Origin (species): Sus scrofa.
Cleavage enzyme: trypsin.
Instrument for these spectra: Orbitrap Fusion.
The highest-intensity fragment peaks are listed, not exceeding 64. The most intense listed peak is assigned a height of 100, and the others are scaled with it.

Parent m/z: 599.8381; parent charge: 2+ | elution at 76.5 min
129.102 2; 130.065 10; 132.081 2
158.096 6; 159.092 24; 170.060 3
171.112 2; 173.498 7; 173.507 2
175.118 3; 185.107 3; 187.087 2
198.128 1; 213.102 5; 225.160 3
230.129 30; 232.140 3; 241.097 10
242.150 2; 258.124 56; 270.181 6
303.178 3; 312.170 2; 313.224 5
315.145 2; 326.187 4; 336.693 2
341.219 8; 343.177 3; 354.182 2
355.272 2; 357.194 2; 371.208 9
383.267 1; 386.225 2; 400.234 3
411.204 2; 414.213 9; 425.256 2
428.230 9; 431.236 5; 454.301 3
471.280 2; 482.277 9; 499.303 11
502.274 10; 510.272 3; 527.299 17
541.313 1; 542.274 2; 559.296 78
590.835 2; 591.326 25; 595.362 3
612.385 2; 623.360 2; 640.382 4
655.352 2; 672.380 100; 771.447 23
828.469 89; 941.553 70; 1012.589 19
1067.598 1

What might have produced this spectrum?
{"WALGVIGAQAGR": "99%"}

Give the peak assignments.
159.092 -> imm(W) | 171.112 -> int LG | 175.118 -> y1 | 230.129 -> a2 | 232.140 -> y2 | 242.150 -> int ALG | 258.124 -> b2 | 270.181 -> int LGV | 303.178 -> y3 | 336.693 -> y7++ | 341.219 -> int ALGV | 371.208 -> b3 | 383.267 -> int LGVI | 386.225 -> y8++ | 400.234 -> a4 | 414.213 -> y4-NH3 | 428.230 -> b4 | 431.236 -> y4 | 471.280 -> y10++ | 499.303 -> a5 | 502.274 -> y5 | 527.299 -> b5 | 542.274 -> y6-NH3 | 559.296 -> y6 | 590.835 -> p-H2O++ | 591.326 -> p-NH3++ | 612.385 -> a6 | 640.382 -> b6 | 655.352 -> y7-NH3 | 672.380 -> y7 | 771.447 -> y8 | 828.469 -> y9 | 941.553 -> y10 | 1012.589 -> y11

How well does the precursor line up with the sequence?
m/z (calc) = 599.8382; error = -0.2 ppm.

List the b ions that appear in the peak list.
b2, b3, b4, b5 and b6.

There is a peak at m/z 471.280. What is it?
The ion y10++ gives the peak at m/z 471.280; it corresponds to the last 10 residues (LGVIGAQAGR), charge 2+.

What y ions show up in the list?
y1, y2, y3, y4, y5, y6, y7, y8, y9, y10 and y11.